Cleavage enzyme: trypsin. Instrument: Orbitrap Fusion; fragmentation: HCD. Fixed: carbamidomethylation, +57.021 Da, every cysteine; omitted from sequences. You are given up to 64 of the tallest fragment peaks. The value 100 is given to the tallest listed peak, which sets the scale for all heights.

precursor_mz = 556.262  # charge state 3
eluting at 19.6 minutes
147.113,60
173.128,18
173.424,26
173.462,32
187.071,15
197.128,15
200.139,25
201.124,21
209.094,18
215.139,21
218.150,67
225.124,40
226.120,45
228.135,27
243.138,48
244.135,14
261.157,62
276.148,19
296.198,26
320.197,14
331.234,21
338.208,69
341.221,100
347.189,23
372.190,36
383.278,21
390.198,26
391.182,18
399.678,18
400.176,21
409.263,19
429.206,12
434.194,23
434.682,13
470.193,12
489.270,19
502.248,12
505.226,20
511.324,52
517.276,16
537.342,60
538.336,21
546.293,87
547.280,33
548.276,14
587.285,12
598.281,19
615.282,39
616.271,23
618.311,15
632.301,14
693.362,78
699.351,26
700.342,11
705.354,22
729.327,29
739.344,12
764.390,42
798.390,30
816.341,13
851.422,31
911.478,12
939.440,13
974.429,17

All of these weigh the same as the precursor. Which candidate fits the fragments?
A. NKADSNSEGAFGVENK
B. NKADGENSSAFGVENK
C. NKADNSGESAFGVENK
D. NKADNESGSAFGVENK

B, peptide NKADGENSSAFGVENK.

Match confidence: firm
Peak annotations: 147.113 [y1] | 226.120 [b2-NH3] | 244.135 [y2-NH3] | 261.157 [y2] | 347.189 [y6(2+)] | 372.190 [y3-H2O] | 390.198 [y3] | 399.678 [b8-H2O(2+)] | 429.206 [b4] | 489.270 [y4] | 546.293 [y5] | 587.285 [a6] | 615.282 [b6] | 693.362 [y6] | 729.327 [b7] | 764.390 [y7] | 816.341 [b8] | 851.422 [y8] | 974.429 [b10]